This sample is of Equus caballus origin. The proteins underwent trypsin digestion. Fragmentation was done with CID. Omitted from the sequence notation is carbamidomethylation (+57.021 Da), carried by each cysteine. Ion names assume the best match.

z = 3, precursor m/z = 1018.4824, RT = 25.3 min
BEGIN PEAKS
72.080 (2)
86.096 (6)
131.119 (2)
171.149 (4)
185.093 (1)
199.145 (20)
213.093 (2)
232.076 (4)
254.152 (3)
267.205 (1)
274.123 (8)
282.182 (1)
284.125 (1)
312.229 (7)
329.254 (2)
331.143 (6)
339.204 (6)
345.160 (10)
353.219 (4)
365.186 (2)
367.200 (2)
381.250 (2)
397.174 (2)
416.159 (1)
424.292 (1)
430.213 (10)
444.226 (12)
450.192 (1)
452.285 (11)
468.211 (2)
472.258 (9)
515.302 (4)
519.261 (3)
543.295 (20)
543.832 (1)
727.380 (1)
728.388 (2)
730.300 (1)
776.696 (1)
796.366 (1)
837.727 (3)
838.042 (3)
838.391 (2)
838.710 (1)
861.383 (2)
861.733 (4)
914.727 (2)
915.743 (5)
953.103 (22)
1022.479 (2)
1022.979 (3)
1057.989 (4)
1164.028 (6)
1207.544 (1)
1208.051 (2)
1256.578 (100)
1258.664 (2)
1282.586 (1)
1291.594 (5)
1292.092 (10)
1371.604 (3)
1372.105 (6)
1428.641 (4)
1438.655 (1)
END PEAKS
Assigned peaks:
365.19	y3+ +SMK
519.26	y5+ +PG
796.37	y7+ +YN
1282.59	y11+
1438.66	y13+ +GV
1022.48	y18++
1057.99	y19++ +A
1164.03	y21++ +PD
1207.54	y22++ +S
1291.59	y24++ +AP
1371.60	y25++ +C
199.15	b2+ +VV
312.23	b3+ +I
472.26	b4+ +C
543.30	b5+ +A
727.38	b7+ +PS
171.15	a2+
515.30	a5+
284.13	int(PDA)
345.16	int(ICA)
397.17	int(PSPD)
416.16	int(CAPS)
444.23	int(VICA)
468.21	int(PSPDA)
72.08	V immonium
86.10	L/I immonium
1022.98	y18++ isotope
1208.05	y22++ isotope
1292.09	y24++ isotope
1372.11	y25++ isotope
Candidates, best first:
#1 VVICAPSPDAPMFVMGVNEKDYNPGSMK (confidence 0.90)
Modifications: only the fixed ones
Theoretical neutral mass: 3052.4167 Da
Error: +2.9 ppm
Explained intensity: 41%
Backbone bonds with an ion: 13 of 27
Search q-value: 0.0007
Source protein: Glyceraldehyde-3-phosphate dehydrogenase (GAPDHS, A0A3Q2LU41)
Species: Equus caballus
Precursor neutral mass: 3052.425 Da